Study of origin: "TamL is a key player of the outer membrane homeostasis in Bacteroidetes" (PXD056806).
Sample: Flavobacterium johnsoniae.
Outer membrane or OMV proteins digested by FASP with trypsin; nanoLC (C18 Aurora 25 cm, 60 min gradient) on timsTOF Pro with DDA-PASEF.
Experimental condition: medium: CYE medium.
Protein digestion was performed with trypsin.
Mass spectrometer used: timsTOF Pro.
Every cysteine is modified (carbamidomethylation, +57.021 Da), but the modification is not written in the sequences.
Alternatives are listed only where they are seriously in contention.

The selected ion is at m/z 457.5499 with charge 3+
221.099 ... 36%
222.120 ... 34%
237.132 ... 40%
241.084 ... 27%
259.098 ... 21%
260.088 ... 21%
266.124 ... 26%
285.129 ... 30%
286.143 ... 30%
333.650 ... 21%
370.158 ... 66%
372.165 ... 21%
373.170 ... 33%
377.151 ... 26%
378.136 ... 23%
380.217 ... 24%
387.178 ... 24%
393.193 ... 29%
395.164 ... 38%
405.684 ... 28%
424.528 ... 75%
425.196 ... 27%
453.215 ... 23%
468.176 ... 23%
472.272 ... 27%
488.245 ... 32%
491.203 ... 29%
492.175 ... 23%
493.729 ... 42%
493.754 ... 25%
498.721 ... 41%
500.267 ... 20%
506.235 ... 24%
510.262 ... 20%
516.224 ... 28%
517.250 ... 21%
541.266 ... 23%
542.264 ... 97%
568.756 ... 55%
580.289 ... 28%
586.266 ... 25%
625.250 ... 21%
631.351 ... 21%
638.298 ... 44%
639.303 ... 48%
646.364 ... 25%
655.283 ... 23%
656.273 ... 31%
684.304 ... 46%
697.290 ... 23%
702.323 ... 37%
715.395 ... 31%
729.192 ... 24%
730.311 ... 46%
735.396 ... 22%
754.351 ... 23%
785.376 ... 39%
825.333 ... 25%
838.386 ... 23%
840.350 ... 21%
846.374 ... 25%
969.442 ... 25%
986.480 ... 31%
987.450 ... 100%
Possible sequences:
1. VHFSDGSVHQ[Deamidated]EK (very weak, 25%)
Annotated peaks: y9 = 987.450 | y4 = 542.264 | y11^3 = 424.528 | b7 = 730.311 | b2 = 237.132 | y7 = 785.376 | a7 = 702.323 | y7^2 = 393.193 | y9-18 = 969.442 | b5 = 586.266